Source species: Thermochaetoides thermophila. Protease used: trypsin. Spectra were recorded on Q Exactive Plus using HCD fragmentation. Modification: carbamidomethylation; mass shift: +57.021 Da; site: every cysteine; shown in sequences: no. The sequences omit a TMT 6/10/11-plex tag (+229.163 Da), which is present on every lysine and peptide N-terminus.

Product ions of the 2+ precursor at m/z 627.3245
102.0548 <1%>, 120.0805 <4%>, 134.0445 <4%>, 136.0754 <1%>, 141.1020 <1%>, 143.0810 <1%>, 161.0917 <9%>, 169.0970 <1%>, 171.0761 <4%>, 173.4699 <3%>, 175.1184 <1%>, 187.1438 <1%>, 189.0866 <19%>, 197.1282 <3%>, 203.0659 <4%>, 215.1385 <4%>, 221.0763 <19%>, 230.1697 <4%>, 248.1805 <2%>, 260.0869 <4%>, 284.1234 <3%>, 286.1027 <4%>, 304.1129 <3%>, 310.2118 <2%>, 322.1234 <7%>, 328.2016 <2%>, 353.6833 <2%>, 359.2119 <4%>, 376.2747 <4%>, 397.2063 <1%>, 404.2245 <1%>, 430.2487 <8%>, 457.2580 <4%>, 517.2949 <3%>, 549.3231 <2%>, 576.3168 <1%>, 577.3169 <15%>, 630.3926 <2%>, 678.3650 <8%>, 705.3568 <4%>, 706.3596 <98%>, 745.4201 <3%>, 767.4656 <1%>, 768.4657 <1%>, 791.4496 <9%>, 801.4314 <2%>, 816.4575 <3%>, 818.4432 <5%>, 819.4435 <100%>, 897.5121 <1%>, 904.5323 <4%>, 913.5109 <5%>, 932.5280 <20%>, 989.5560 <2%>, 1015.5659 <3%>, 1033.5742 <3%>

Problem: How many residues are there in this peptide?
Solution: 9 residues.

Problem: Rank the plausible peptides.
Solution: EAFELITSD (confident)

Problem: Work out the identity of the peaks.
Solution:
102.0548 → imm E
120.0805 → imm F
134.0445 → y1
161.0917 → int(TS-CO)
171.0761 → int(TS-H2O)
187.1438 → int(IT-CO)
189.0866 → int(TS)
197.1282 → int(IT-H2O)
203.0659 → y2-H2O
215.1385 → int(IT)
221.0763 → y2
230.1697 → cleaved tag
304.1129 → y3-H2O
322.1234 → y3
359.2119 → b1
430.2487 → b2
549.3231 → a3
577.3169 → b3
678.3650 → a4
706.3596 → b4
791.4496 → a5
801.4314 → b5-H2O
819.4435 → b5
904.5323 → a6
932.5280 → b6
1015.5659 → b7-H2O
1033.5742 → b7

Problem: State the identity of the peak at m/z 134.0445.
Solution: m/z 134.0445: y1, the last residue (D), charge 1+.

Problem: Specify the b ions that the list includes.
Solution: b1, b2, b3, b4, b5, b6 and b7.